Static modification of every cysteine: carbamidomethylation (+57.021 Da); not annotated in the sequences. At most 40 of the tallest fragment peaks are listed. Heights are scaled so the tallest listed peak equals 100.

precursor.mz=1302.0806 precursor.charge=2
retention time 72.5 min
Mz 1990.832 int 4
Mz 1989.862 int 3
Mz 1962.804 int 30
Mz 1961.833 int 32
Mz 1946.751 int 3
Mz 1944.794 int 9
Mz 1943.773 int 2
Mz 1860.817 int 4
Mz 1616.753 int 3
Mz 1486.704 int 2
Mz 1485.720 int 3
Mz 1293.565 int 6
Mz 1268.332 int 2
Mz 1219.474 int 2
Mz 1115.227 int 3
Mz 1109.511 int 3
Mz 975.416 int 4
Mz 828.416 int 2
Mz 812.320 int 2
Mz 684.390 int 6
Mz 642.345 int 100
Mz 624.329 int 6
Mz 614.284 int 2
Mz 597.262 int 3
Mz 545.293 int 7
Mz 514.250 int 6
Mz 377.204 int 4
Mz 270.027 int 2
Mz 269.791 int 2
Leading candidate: NSGQNLEEDMGQSEQKADPPATEK - 0.90
Modified residues: none; Molecular formula: C104H167N31O45S; Explained intensity: 72%; Bond coverage: 8 of 23; Source protein: GrpE protein homolog 1, mitochondrial (GRPEL1, Q9HAV7); Position in protein: 35-58; Taxon: Homo sapiens; Order not shown by the fragments: N1-L6, E8-D9, G11-K16, A17-D18, P20-A21, T22-K24
Fragment assignments:
y3: 377.204
y5: 545.293
b6-NH3: 597.262
b6: 614.284
y6-H2O: 624.329
y6: 642.345
y8: 828.416
p-NH3++: 1293.565
y14: 1485.720
y15: 1616.753
y17: 1860.817
b18-H2O: 1943.773
b18-NH3: 1944.794
b18: 1961.833
y18: 1989.862

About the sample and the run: The study covers Homo sapiens and Mus musculus. Enzyme used for proteolysis: trypsin. Mass spectrometer used: Q Exactive.